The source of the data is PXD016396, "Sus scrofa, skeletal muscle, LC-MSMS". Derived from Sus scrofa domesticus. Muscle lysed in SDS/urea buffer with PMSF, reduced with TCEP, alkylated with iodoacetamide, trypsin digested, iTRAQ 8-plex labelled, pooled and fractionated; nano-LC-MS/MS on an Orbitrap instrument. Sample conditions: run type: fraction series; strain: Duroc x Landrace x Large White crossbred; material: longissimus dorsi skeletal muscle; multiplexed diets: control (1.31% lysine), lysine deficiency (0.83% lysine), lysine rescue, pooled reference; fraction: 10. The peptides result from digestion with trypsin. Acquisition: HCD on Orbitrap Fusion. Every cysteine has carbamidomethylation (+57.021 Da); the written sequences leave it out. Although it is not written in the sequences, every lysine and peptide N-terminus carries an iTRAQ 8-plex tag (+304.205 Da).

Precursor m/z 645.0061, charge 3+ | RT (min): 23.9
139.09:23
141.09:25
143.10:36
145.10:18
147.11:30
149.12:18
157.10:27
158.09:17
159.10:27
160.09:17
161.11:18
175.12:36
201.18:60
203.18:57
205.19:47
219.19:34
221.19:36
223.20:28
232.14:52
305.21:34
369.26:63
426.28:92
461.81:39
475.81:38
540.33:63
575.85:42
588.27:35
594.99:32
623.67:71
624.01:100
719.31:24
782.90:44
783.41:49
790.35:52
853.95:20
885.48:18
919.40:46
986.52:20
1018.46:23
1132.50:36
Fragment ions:
175.12: y1 +R
232.14: y2 +G
369.26: b1^2+ +K
426.28: b2^2+ +N
475.81: b3^2+ +V
540.33: b4^2+ +E
575.85: b5^2+ +A
158.09: y1-NH3
719.31: y7-CH4SO
1018.46: y10-CH4SO
1132.50: y11-CH4SO
623.67: parent-CH4SO^3+
624.01: parent-CH4SO^3+ isotope
Putative IDs:
* KNVEAM(ox)SGMEGR [likely, 80%]
* KNVEAMSGM(ox)EGR [long shot, 20%]
The site of the modification is ambiguous.
Neutral mass: 1931.996 Da